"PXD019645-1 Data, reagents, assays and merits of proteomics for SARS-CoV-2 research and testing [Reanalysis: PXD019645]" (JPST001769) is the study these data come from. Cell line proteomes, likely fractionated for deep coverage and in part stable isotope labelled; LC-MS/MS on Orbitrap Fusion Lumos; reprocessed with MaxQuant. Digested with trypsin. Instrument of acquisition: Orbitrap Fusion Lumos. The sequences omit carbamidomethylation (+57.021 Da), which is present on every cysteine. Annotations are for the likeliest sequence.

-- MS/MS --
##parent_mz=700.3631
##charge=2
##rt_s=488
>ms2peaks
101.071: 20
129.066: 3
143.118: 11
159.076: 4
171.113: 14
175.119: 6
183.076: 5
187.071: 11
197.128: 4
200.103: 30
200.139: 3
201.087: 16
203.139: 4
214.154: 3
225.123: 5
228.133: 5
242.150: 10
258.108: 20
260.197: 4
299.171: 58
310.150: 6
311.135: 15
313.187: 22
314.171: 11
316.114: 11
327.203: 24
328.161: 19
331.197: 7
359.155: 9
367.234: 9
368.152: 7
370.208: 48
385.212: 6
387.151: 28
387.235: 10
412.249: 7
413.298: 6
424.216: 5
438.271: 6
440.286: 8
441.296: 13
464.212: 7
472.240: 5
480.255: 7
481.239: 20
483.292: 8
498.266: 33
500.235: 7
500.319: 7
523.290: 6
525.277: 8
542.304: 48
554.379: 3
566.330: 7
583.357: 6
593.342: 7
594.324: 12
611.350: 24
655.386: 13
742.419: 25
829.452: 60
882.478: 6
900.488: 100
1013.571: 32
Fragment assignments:
  900.488 y9
  829.452 y8
  542.304 y5
  1013.571 y10
  387.151 b4
  742.419 y7
  258.108 b3
  101.071 immonium Q
  655.386 y6
  187.071 b2
  316.114 int. DAE
  314.171 int. AEI
  359.155 a4
  525.277 y5-NH3
  500.235 b5
  882.478 y9-H2O
  175.119 y1
  472.240 a5
  159.076 a2
Proposed peptides: {"ADAEIASSLPAAQR": "near certain"}
Modified residues: none
Chemical formula: C58H98N18O22
Theoretical neutral mass: 1398.7103 Da
Error: +1.0 ppm
Bond coverage: 9 of 13
Neutral mass: 1398.712 Da
Order taken from the database: A1-D2, P10-Q13